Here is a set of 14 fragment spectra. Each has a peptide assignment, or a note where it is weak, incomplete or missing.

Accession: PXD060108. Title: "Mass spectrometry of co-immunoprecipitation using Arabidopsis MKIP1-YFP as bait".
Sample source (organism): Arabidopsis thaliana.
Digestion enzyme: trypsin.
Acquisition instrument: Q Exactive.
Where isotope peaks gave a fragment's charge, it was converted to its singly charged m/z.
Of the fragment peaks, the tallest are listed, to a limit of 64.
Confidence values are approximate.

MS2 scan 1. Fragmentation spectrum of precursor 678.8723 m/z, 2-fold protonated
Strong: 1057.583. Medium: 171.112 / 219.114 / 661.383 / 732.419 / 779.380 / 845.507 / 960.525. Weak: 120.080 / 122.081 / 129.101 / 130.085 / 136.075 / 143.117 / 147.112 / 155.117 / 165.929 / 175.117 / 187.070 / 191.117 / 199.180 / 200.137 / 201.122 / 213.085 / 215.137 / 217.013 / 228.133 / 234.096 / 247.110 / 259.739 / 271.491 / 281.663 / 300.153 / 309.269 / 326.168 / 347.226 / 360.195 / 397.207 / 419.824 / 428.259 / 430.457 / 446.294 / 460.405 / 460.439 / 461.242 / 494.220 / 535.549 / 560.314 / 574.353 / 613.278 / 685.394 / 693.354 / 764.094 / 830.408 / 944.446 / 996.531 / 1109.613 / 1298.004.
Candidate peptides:
  LGEPDLASQVSLK: near certain
Peak assignments:
  1057.58 y10
  732.42 y7
  845.51 y8
  171.11 b2
  661.38 y6
  960.53 y9
  213.09 PD internal
  228.13 QV internal
  347.23 y3
  300.15 b3
  326.17 PDL internal
  147.11 y1
  446.29 y4
  143.12 a2
  200.14 QV-CO internal
  130.09 y1-NH3
  397.21 b4
  187.07 GE internal
  574.35 y5
  129.10 y1-H2O
  494.22 b5-H2O
  201.12 SL internal

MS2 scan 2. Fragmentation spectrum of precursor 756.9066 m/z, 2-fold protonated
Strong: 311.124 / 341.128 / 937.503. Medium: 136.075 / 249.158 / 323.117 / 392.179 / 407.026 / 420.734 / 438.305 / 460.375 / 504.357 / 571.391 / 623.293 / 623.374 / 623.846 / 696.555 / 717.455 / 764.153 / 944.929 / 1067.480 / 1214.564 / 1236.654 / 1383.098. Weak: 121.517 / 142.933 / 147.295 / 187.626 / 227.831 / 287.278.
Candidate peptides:
  YIDLAGSLEGLHPK: toss-up
Peak assignments:
  937.50 y9
  249.16 a2
  136.08 imm Y
  1236.65 y12
  392.18 b3

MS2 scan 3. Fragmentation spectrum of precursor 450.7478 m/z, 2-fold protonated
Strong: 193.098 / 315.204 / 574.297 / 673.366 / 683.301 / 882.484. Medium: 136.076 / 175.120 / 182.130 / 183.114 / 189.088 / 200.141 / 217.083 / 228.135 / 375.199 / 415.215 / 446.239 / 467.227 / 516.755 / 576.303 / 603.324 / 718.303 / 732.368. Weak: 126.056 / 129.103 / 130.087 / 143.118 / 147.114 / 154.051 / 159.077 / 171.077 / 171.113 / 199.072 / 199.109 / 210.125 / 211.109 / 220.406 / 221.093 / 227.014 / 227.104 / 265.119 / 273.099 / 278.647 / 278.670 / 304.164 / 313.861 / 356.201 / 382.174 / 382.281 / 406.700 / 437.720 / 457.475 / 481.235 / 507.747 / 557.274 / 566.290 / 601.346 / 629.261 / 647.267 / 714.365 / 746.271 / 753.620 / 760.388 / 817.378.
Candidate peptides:
  QVVQAAER: near certain
Peak assignments:
  673.37 y6
  574.30 y5
  175.12 y1
  446.24 y4
  200.14 a2
  228.14 b2
  375.20 y3
  210.13 b2-H2O
  557.27 y5-NH3
  304.16 y2
  211.11 b2-NH3
  278.65 y5-H2O²⁺

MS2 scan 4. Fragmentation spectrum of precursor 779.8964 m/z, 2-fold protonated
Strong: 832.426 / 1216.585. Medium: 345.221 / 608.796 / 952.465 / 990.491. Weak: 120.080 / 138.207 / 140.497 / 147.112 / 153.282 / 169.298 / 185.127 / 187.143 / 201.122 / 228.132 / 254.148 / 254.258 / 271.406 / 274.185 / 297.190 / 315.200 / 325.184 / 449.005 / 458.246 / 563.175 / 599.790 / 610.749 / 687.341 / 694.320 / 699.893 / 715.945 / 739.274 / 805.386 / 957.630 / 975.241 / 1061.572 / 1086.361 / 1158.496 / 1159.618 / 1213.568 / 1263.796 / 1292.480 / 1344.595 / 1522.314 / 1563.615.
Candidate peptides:
  LASAPEGTPFQDLGR: very likely
Peak assignments:
  1216.59 y11
  832.43 y7
  608.80 y11²⁺
  990.49 y9
  345.22 y3
  254.15 b3-H2O
  599.79 y11-H2O²⁺
  185.13 b2
  325.18 b4-H2O
  120.08 imm F

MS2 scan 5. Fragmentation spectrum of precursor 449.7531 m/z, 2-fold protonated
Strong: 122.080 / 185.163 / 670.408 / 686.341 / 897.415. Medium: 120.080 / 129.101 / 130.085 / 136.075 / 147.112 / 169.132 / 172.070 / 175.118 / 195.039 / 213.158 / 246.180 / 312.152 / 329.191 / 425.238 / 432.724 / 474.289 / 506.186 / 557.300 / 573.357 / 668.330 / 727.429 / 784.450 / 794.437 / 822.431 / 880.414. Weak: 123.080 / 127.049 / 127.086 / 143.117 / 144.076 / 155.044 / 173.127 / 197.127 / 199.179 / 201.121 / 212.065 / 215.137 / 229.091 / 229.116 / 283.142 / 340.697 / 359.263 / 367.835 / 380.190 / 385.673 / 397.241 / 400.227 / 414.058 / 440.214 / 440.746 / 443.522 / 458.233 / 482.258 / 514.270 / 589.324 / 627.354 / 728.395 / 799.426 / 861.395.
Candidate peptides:
  NGGPVDIVK: near certain
Peak assignments:
  670.41 y6
  172.07 b2
  784.45 y8
  474.29 y4
  147.11 y1
  727.43 y7
  312.15 PVD internal
  129.10 y1-H2O
  246.18 y2
  573.36 y5
  130.09 y1-NH3
  425.24 PVDI internal
  144.08 a2
  155.04 b2-NH3
  212.07 b3-NH3
  359.26 y3
  440.75 parent-H2O²⁺
  229.09 b3

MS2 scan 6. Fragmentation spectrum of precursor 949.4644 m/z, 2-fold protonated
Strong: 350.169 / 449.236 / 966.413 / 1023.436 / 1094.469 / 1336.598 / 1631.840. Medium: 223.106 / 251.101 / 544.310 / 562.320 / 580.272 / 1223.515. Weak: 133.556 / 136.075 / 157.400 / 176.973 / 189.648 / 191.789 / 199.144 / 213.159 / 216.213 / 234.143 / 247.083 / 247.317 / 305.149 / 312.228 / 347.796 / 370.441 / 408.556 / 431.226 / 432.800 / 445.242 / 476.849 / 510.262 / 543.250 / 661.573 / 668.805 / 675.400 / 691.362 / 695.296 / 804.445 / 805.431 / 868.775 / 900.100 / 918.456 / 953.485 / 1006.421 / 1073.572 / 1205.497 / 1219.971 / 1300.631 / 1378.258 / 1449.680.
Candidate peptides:
  SYVVILEAGPSSDMSQSK: near certain
Peak assignments:
  1023.44 y10
  350.17 b3
  966.41 y9
  449.24 b4
  1094.47 y11
  1336.60 y13
  1223.52 y12
  251.10 b2
  562.32 b5
  223.11 a2
  580.27 y5
  544.31 b5-H2O
  1449.68 b14
  1300.63 b13-H2O
  431.23 b4-H2O
  136.08 imm Y
  1205.50 y12-H2O
  213.16 VI internal
  234.14 y2
  675.40 b6
  804.45 b7
  668.81 y13²⁺
  695.30 y6
  312.23 VVI internal
  199.14 VV internal

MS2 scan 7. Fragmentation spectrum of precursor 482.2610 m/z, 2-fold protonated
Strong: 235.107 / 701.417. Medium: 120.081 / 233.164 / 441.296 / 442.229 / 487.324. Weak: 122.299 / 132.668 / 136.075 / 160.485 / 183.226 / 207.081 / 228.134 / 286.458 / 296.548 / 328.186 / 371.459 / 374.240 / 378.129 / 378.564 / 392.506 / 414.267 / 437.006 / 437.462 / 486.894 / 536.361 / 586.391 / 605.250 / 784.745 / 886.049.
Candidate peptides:
  DFDVLNLK: near certain
Peak assignments:
  235.11 a2
  701.42 y6
  120.08 imm F
  487.32 y4
  442.23 DVLN internal
  328.19 DVL internal
  586.39 y5
  374.24 y3
  378.13 b3
  228.13 LN internal

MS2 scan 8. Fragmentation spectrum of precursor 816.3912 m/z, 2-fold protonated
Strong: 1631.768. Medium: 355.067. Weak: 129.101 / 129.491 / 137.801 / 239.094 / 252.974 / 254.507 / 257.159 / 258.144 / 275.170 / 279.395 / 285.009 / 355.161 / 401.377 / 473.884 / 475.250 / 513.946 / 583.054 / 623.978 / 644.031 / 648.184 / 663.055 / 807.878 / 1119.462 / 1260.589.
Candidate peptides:
  KENPSTEEIEAEQK: very likely
Peak assignments:
  1631.77 parent
  1260.59 y11
  807.88 parent-NH3²⁺
  475.25 y4
  275.17 y2
  258.14 b2
  355.16 b3-NH3
  129.10 y1-H2O
  257.16 y2-H2O

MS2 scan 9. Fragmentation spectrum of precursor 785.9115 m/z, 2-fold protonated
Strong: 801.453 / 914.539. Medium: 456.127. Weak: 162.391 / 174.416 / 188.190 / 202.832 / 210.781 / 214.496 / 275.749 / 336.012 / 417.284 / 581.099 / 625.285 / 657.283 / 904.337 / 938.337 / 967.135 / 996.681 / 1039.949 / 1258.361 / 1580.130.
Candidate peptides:
  DAGADNLIPMELALK: toss-up
Peak assignments:
  801.45 y7
  914.54 y8
  657.28 b7

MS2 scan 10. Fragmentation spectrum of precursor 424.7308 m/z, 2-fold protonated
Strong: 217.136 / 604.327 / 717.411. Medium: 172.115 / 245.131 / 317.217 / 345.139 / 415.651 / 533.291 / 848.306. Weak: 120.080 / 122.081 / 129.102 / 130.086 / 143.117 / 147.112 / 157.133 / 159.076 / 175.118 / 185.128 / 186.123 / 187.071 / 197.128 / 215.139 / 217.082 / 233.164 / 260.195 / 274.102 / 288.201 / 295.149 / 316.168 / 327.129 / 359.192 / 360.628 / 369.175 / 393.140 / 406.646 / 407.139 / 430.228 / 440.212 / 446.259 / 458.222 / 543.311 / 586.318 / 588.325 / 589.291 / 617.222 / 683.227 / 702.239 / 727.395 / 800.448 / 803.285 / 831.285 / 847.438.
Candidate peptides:
  MLASEGIK: near certain
Peak assignments:
  604.33 y6
  217.14 a2
  717.41 y7
  533.29 y5
  317.22 y3
  245.13 b2
  345.14 ASEG internal
  147.11 y1
  446.26 y4
  129.10 y1-H2O
  274.10 SEG internal
  130.09 y1-NH3
  260.20 y2
  586.32 y6-H2O
  159.08 AS internal
  157.13 LA-CO internal
  187.07 EG internal
  316.17 b3
  217.08 SE internal
  185.13 LA internal

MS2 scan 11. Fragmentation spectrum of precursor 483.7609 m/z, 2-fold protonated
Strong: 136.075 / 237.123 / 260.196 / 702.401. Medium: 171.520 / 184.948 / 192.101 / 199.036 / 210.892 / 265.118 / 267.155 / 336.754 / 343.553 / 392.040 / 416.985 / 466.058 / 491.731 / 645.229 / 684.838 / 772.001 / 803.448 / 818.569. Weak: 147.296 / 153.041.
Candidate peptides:
  YTLDVDLK: very likely
Peak assignments:
  136.08 imm Y
  702.40 y6
  237.12 a2
  260.20 y2
  265.12 b2
  803.45 y7

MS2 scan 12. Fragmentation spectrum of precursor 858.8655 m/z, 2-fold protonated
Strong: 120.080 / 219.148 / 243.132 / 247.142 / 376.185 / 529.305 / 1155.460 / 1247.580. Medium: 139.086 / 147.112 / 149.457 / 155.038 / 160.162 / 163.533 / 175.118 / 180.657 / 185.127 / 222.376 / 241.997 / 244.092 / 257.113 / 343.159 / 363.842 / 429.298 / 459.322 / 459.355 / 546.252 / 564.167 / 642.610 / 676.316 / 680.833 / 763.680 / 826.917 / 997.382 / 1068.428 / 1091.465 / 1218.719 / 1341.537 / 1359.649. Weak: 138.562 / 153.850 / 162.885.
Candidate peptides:
  FVEWSANMM(+15.99)EEEAK: toss-up
  FVEWSANM(+15.99)MEEEAK: toss-up
The doubt is over which residue is modified.
Peak assignments for the first candidate:
  219.15 a2
  1155.46 y10
  247.14 b2
  120.08 imm F
  376.19 b3
  1091.47 y10-CH4SO
  1068.43 y9
  997.38 y8
  1341.54 y11
  147.11 y1

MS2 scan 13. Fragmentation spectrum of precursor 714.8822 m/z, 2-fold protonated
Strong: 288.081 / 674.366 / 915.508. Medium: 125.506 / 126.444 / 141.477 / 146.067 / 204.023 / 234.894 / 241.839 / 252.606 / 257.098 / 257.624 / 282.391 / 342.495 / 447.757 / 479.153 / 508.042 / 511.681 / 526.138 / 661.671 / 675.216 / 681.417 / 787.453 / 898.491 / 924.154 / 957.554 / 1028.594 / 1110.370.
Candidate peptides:
  DGDLLQIGEVELK: very likely
Peak assignments:
  288.08 b3
  915.51 y8
  674.37 y6
  898.49 y8-NH3
  787.45 y7
  1028.59 y9

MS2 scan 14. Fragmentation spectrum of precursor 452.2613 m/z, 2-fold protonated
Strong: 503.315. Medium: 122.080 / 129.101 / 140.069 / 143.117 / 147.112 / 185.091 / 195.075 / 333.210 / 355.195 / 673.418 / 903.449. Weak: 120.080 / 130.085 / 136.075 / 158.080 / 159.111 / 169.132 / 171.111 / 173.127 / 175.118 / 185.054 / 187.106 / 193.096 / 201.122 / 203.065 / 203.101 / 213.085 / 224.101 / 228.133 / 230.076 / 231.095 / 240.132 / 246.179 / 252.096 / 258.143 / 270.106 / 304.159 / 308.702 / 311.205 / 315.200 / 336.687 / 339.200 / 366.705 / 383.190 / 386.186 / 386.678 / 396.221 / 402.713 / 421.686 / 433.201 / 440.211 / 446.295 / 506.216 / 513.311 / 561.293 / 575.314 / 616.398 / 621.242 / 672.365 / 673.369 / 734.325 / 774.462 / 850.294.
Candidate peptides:
  ETGLGLSVK: near certain
Peak assignments:
  503.32 y5
  673.42 y7
  333.21 y3
  143.12 GL-CO internal
  147.11 y1
  129.10 y1-H2O
  171.11 GL internal
  246.18 y2
  616.40 y6
  258.14 GLS internal
  203.10 a2
  213.09 b2-H2O
  440.21 b5-H2O
  130.09 y1-NH3
  240.13 GLS-H2O internal
  187.11 SV internal
  383.19 b4-H2O
  201.12 LS internal
  446.30 y4
  774.46 y8
  173.13 LS-CO internal
  159.11 SV-CO internal
  308.70 y6²⁺
  315.20 y3-H2O
  228.13 GLG internal
  270.11 b3-H2O
  231.10 b2